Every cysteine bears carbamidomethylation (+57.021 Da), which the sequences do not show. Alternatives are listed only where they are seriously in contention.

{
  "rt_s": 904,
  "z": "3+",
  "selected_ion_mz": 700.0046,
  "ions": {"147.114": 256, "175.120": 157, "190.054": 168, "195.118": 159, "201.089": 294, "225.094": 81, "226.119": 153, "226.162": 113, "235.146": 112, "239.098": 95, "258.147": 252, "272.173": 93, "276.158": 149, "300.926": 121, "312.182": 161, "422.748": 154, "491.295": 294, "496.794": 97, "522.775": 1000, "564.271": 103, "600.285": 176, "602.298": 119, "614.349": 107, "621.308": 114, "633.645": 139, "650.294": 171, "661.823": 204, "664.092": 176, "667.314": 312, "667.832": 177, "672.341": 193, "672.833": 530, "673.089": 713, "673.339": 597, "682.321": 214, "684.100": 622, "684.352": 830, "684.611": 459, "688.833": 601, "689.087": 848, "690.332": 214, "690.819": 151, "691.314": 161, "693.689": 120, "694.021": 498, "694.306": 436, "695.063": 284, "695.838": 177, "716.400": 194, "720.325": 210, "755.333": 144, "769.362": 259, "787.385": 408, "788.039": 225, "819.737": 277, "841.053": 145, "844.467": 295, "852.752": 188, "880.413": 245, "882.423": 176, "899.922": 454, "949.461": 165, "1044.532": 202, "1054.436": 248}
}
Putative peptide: EAVSSSHGPSDPTDRAEVEK
Match confidence: high
Modified residues: none
Elemental formula: C85H136N26O36
Precursor error: +14.7 ppm
Intensity explained: 22%
Protein: Mismatch repair endonuclease PMS2 (PMS2, P54278)
Position in protein: 473-492
Precursor neutral mass: 2096.992 Da
Residues the ladder does not order: E1-A2, H7-G8, P9-D11, P12-V18
Matched peaks: [(522.775, "y9 2+"), (899.922, "y17 2+"), (201.089, "b2"), (769.362, "y14 2+"), (147.114, "y1"), (258.147, "y2-H2O"), (1054.436, "b11"), (1044.532, "y9"), (672.341, "y12 2+"), (600.285, "y17 3+"), (949.461, "y18 2+"), (276.158, "y2"), (755.333, "b8")]

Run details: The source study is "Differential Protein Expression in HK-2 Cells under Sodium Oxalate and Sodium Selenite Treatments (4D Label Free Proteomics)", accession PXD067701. Origin (species): Homo sapiens. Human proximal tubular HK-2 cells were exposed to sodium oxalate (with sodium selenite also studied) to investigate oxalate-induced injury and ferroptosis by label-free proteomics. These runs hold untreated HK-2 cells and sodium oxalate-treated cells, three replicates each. Sample conditions: strain: HK-2; material: cells. Protease used: trypsin. Acquisition: HCD on Q Exactive.